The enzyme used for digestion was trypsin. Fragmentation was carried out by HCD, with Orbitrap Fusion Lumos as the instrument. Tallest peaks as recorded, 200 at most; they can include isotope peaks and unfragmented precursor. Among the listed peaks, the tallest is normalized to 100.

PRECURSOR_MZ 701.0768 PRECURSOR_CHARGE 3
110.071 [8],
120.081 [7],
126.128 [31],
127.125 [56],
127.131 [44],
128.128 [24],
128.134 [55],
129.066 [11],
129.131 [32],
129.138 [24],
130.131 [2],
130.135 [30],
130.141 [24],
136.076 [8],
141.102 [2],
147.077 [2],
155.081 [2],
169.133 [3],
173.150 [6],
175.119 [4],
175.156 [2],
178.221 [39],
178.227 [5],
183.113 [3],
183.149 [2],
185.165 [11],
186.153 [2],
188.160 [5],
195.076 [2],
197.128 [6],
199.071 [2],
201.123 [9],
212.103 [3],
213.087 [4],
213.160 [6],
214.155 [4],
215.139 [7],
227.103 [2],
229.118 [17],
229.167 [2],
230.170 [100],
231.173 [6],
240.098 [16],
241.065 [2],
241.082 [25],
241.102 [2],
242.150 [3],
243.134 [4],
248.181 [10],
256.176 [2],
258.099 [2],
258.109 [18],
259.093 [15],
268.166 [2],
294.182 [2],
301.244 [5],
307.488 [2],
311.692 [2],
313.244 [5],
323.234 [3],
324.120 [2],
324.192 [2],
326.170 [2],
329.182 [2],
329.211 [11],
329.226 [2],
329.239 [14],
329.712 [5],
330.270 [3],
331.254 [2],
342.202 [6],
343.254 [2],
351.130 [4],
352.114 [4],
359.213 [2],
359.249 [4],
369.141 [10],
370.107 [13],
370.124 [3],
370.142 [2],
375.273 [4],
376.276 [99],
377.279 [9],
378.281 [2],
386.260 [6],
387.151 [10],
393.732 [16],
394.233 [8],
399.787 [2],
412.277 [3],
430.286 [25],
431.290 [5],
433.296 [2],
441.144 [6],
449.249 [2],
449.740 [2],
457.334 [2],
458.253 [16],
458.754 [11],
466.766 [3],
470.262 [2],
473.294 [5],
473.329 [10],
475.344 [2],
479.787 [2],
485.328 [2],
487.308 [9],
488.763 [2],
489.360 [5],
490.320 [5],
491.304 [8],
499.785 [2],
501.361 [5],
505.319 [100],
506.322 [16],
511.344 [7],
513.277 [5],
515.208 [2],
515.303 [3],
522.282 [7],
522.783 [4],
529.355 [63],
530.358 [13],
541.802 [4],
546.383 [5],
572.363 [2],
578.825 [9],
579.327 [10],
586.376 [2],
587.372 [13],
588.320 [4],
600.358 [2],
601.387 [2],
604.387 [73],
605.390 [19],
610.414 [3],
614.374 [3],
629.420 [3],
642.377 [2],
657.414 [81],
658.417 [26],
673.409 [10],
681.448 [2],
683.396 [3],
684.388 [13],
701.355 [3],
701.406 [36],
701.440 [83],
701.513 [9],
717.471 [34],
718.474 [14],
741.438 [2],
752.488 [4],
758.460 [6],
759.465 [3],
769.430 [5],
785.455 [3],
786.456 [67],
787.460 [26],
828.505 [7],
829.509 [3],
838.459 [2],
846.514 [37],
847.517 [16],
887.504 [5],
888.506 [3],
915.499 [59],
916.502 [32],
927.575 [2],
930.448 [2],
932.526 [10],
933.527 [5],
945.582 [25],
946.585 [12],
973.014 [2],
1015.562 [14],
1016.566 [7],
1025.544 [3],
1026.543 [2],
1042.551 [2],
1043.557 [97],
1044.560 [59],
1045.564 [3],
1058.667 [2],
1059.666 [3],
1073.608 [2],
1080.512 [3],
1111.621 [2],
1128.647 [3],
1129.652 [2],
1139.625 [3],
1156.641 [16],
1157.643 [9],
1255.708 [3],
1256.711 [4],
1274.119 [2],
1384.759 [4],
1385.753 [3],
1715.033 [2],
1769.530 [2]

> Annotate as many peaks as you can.
y1+ +K(+229.16) at 376.276 | y2+ +E at 505.319 | y3+ +V at 604.387 | y4+ +L at 717.471 | y5+ +E at 846.514 | y6+ +V at 945.582 | y6++ at 473.294 | y7+ +I at 1058.667 | b1+ +(+229.16)-V at 329.239 | b2+ +T at 430.286 | b3+ +V at 529.355 | b4+ +Q at 657.414 | b5+ +E at 786.456 | b6+ +E at 915.499 | b7+ +Q at 1043.557 | b8+ +I at 1156.641 | b9+ +V at 1255.708 | b10+ +E at 1384.759 | y1-NH3+ at 359.249 | y2-H2O+ at 487.308 | y3-H2O+ at 586.376 | y3-NH3++ at 294.182 | y5-H2O+ at 828.505 | y6-H2O+ at 927.575 | b2-H2O+ at 412.277 | b3-H2O+ at 511.344 | b5-NH3+ at 769.430 | b7-H2O+ at 1025.544 | b8-NH3+ at 1139.625 | a1+ at 301.244 | a3+ at 501.361 | a4+ at 629.420 | a5+ at 758.460 | a6+ at 887.504 | a7+ at 1015.562 | a8+ at 1128.647 | int. TV-H2O at 183.113 | int. IV-CO at 185.165 | int. TV at 201.123 | int. IV at 213.160 | int. QI-CO at 214.155 | int. EL-CO at 215.139 | int. VE at 229.118 | int. QE-H2O at 240.098 | int. EE-H2O at 241.082 | int. QI at 242.150 | int. EL at 243.134 | int. QE at 258.109 | int. EE at 259.093 | int. IVE-H2O at 324.192 | int. TVQ at 329.182 | int. IVE at 342.202 | int. QEE-H2O at 369.141 | int. QEE at 387.151 | int. EQIV at 470.262 | int. QEEQ at 515.208 | tag ion at 230.170 | reporter ion at 126.128 | reporter ion at 127.125 | reporter ion at 127.131 | reporter ion at 128.128 | reporter ion at 128.134 | reporter ion at 129.131 | reporter ion at 129.138 | reporter ion at 130.131 | reporter ion at 130.135 | reporter ion at 130.141 | tag ion iso1 at 231.173 | int. QE-H2O iso1 at 241.102 | int. QEE-H2O iso1 at 370.142 | y1+ iso1 at 377.279 | y1+ iso2 at 378.281 | b2+ iso1 at 431.290 | y2+ iso1 at 506.322 | b3+ iso1 at 530.358 | y3+ iso1 at 605.390 | b4+ iso1 at 658.417 | y4+ iso1 at 718.474 | a5+ iso1 at 759.465 | b5+ iso1 at 787.460 | y5-H2O+ iso1 at 829.509 | y5+ iso1 at 847.517 | a6+ iso1 at 888.506 | b6+ iso1 at 916.502 | y6+ iso1 at 946.585 | a7+ iso1 at 1016.566 | b7-H2O+ iso1 at 1026.543 | b7+ iso1 at 1044.560 | b7+ iso2 at 1045.564 | a8+ iso1 at 1129.652 | b8+ iso1 at 1157.643 | b9+ iso1 at 1256.711 | b10+ iso1 at 1385.753

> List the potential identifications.
(+229.16)-VTVQEEQIVELVEK(+229.16)
Probability: 99%

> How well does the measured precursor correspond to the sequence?
The m/z should be 701.0767 in theory, so the error is +0.1 ppm.